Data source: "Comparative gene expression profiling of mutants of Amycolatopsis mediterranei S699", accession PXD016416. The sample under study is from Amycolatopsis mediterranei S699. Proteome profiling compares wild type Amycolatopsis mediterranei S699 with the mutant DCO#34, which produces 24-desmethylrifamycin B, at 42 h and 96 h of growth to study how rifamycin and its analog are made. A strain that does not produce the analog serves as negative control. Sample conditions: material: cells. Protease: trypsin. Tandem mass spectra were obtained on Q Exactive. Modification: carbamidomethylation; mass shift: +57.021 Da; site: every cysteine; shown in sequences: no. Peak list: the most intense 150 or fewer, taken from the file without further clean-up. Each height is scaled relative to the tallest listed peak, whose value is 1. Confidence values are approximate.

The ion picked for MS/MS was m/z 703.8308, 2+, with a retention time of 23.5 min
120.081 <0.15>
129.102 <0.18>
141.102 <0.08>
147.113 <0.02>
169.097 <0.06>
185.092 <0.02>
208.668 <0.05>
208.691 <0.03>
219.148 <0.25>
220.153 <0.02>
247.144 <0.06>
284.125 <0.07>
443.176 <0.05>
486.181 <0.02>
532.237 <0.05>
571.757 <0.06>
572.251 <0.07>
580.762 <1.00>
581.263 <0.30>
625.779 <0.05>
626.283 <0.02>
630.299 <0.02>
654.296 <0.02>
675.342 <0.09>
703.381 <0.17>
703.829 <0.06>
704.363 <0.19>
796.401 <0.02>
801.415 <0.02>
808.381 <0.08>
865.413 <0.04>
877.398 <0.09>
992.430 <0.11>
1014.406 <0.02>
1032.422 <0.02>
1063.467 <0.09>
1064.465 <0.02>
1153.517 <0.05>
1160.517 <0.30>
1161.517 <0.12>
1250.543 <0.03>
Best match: FVPADSDERNEK (prob. 99%)
Molecular formula: C59H91N17O23; Theoretical neutral mass: 1405.6474 Da; Precursor mass error: -0.2 ppm; Protein: 6-phosphogluconolactonase (pgl, A0A9R0U877); Protein's organism: Amycolatopsis mediterranei; Neutral mass: 1405.647 Da
What each peak is: [(580.762, "y10++"), (581.263, "y10++ isotope"), (1160.517, "y10"), (219.148, "a2"), (129.102, "y1-H2O"), (120.081, "Imm-F"), (1161.517, "y10 isotope"), (992.430, "y8"), (877.398, "y7"), (1063.467, "y9"), (675.342, "y5"), (141.102, "int(PA-CO)"), (572.251, "y10-NH3++"), (284.125, "int(PAD)"), (247.144, "b2"), (169.097, "int(PA)"), (571.757, "y10-H2O++"), (703.829, "p++"), (532.237, "y9++"), (630.299, "y11++"), (1064.465, "y9 isotope"), (486.181, "int(PADSD)"), (147.113, "y1"), (220.153, "a2 isotope")]